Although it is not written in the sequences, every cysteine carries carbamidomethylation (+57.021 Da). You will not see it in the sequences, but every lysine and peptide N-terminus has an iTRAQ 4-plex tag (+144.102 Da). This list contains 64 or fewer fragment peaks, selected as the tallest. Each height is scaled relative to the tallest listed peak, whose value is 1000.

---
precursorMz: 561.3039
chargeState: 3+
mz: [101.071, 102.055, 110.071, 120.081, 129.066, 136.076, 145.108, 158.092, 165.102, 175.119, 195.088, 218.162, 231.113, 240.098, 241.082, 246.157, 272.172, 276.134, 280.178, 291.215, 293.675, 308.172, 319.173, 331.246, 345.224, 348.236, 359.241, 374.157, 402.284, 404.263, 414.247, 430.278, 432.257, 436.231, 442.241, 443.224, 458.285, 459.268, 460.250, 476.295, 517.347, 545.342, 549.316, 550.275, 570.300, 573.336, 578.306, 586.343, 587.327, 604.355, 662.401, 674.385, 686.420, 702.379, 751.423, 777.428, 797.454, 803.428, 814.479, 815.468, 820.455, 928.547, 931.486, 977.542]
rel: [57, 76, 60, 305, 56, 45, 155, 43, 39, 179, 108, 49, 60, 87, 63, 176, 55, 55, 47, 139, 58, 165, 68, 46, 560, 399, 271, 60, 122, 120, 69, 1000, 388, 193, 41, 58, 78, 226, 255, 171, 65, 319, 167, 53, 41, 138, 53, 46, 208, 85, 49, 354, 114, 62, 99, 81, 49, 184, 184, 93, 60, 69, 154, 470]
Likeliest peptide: SSLLEEQFQQGK, very strong
Precursor error: -1.6 ppm | Share of listed intensity explained: 40% | Backbone bonds with an ion: 10 of 11 | Source protein: Small ribosomal subunit protein eS8 (Rps8, P62242) | Location: 159-170
Explained peaks: 348.236 (y2) | 432.257 (b3) | 674.385 (b5) | 545.342 (b4) | 120.081 (imm. F) | 459.268 (y3-NH3) | 587.327 (y4-NH3) | 803.428 (b6) | 476.295 (y3) | 145.108 (cleaved tag) | 931.486 (b7) | 291.215 (y1) | 404.263 (a3) | 751.423 (y5) | 604.355 (y4) | 458.285 (y3-H2O) | 102.055 (imm. E) | 414.247 (b3-H2O) | 319.173 (b2) | 517.347 (a4) | 101.071 (imm. Q) | 586.343 (y4-H2O)

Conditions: Source species: Mus musculus. Sample details: material: sperm; itraq mix: Cmtm4 knockout and wild type. Digestion of the proteins employed trypsin. The instrument in this experiment was Q Exactive.